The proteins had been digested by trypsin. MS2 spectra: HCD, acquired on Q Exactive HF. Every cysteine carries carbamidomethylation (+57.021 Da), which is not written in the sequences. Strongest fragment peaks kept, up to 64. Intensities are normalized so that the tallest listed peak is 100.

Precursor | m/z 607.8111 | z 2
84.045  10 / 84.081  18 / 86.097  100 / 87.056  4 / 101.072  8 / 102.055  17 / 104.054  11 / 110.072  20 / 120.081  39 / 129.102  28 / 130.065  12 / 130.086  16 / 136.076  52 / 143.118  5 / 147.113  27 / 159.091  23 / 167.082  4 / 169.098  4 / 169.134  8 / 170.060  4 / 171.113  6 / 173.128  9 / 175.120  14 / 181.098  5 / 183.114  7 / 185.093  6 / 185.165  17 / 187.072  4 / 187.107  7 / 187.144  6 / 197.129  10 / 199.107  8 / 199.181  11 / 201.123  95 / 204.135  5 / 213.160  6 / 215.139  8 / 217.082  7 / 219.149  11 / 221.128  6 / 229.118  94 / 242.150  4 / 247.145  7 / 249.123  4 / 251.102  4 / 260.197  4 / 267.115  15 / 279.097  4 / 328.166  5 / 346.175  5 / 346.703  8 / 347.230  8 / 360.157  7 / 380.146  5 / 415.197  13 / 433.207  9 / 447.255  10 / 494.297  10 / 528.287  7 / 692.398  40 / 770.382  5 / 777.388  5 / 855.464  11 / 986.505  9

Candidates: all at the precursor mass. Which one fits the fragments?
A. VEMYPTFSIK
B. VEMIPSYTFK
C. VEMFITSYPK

VEMYPTFSIK, option A. b and y ion matches: 10 for A, 5 for B and 5 for C.

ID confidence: 99%
Peaks accounted for: 147.113 is y1; 260.197 is y2; 347.230 is y3; 494.297 is y4; 692.398 is y6; 346.703 is y6++; 855.464 is y7; 986.505 is y8; 229.118 is b2; 360.157 is b3; 129.102 is y1-H2O; 130.086 is y1-NH3; 201.123 is a2; 171.113 is PT-CO internal; 181.098 is PT-H2O internal; 199.107 is PT internal; 221.128 is TF-CO internal; 249.123 is TF internal; 328.166 is PTF-H2O internal; 346.175 is PTF internal; 433.207 is PTFS internal; 84.045 is E-H2O immonium; 84.081 is K-NH3 immonium; 86.097 is L/I immonium; 102.055 is E immonium; 104.054 is M immonium; 120.081 is F immonium; 136.076 is Y immonium